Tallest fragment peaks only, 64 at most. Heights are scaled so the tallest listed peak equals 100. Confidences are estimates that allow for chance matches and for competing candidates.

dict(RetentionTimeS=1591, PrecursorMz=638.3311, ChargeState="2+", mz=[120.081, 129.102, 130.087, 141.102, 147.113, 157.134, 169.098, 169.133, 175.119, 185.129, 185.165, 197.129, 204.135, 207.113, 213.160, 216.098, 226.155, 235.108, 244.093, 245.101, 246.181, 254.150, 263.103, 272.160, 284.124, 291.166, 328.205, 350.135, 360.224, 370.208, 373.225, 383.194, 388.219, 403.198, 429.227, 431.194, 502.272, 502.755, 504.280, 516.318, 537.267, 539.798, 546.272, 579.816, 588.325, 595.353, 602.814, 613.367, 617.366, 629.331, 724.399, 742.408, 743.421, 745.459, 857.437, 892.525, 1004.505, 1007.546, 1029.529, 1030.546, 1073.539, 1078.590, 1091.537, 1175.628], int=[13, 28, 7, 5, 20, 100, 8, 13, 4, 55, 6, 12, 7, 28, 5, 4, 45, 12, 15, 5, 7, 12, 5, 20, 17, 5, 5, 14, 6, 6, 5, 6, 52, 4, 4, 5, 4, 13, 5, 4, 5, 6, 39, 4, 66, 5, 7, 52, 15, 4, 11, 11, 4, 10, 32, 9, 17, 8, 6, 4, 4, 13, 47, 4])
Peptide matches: {"ALSFDEPKPSGK": "99%"}
Chemical formula: C57H90N14O19
Monoisotopic mass: 1274.6507 Da
Precursor error: -2.4 ppm
Cleavages seen: 11 of 11
Protein's organism: Frankia alni
Peak labels: 120.081 = immonium F, 129.102 = y1-H2O, 130.087 = y1-NH3, 147.113 = y1, 157.134 = a2, 185.129 = b2, 204.135 = y2, 207.113 = SF-CO internal, 226.155 = PK internal, 235.108 = SF internal, 254.150 = b3-H2O, 263.103 = FD internal, 272.160 = b3, 291.166 = y3, 350.135 = SFD internal, 370.208 = y4-H2O, 388.219 = y4, 502.755 = y9++, 516.318 = y5, 537.267 = y10-H2O++, 546.272 = y10++, 595.353 = y6-H2O, 602.814 = y11++, 613.367 = y6, 629.331 = precursor-H2O++, 724.399 = y7-H2O, 742.408 = y7, 857.437 = y8, 1004.505 = y9, 1091.537 = y10
Probable second peptide in the scan: VPADFKGTVNVK (2+, m/z 637.86): 197.129 = b2, 246.181 = y2, 360.224 = y3, 383.194 = b4, 617.366 = y6, 745.459 = y7, 892.525 = y8, 1007.546 = y9, 1078.590 = y10

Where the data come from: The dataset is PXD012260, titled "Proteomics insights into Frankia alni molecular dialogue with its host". The sample derives from Frankia alni ACN14a. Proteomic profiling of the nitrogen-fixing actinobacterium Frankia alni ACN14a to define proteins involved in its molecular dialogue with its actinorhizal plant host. Conditions of this sample: strain: ACN14a. The peptides result from digestion with trypsin. Mass spectrometer: Q Exactive.